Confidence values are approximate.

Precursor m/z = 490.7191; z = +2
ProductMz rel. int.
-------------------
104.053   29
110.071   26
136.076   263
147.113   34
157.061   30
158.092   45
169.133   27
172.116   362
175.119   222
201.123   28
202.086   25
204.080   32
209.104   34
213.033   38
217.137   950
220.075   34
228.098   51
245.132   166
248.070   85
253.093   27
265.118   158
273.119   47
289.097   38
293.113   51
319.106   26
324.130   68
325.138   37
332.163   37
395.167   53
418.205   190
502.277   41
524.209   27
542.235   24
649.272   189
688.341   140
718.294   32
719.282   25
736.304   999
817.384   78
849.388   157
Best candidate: YEADHAFK
Confidence: probable
Mods: none | Chemical formula: C45H61N11O14 | Precursor error: -16.6 ppm | Cleavages seen: 4 of 7 | Species: Mytilus galloprovincialis | Measured neutral mass: 979.424 Da
Labelled peaks:
| m/z | ion |
|---|---|
| 147.113 | y(1)+ +K |
| 502.277 | y(4)+ +HAF |
| 688.341 | y(6)+ +AD |
| 817.384 | y(7)+ +E |
| 293.113 | b(2)+ +YE |
| 265.118 | a(2)+ |
| 110.071 | immonium H |
| 136.076 | immonium Y |

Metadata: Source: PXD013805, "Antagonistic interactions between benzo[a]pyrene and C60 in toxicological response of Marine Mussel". In terms of species, the sample is from Mytilus galloprovincialis. Recorded for this sample: material: digestive gland. The digest was prepared with trypsin. Data were collected on LTQ Orbitrap Velos.